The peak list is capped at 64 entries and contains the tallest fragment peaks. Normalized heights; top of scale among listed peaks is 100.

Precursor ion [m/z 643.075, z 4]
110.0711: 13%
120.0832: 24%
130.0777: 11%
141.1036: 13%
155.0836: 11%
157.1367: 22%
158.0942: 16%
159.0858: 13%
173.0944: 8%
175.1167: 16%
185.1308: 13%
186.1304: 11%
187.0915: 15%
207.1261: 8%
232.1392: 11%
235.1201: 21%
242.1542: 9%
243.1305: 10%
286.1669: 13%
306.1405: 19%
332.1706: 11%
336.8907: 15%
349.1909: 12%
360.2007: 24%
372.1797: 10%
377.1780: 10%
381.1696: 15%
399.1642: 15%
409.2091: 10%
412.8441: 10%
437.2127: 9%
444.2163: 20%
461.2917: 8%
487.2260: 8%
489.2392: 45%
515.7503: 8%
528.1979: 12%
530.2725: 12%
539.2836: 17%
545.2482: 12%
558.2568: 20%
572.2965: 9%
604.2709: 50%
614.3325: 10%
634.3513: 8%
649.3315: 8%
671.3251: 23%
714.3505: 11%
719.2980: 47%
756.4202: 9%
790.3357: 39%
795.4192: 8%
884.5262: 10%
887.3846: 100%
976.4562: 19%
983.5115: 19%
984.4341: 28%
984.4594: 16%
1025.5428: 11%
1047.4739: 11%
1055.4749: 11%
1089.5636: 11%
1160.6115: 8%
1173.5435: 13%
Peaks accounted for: immonium H (110.0711) | immonium F (120.0832) | y1-NH3 (158.0942) | y1 (175.1167) | b2 (185.1308) | int. HP-CO (207.1261) | y2 (232.1392) | int. HP (235.1201) | y3 (360.2007) | int. HPH (372.1797) | int. IADH (437.2127) | y4 (489.2392) | y5 (604.2709) | y6 (719.2980) | y7 (790.3357) | y8 (887.3846) | b19²⁺ (983.5115) | y9 (984.4341) | y10 (1055.4749)
Candidate peptides:
1. IATGFIADHPHLLQAPPADDEQGR [90%]
Formula: C113H173N33O36
Calculated monoisotopic mass: 2568.2721 Da
Matched intensity: 48%
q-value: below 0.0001
Protein: Pyruvate carboxylase (Cgl0689, H7C7K2)
Taxon: Corynebacterium glutamicum
Neutral mass: 2568.271 Da

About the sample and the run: Derived from Corynebacterium glutamicum ATCC 13032. Experimental condition: strain: ATCC 13032; genotype: wild type; material: cells; medium: glucose minimal medium; time: late exponential phase; treatment: regular iron; dose: 36 µM iron. The proteins underwent trypsin digestion. The instrument used was TripleTOF 6600.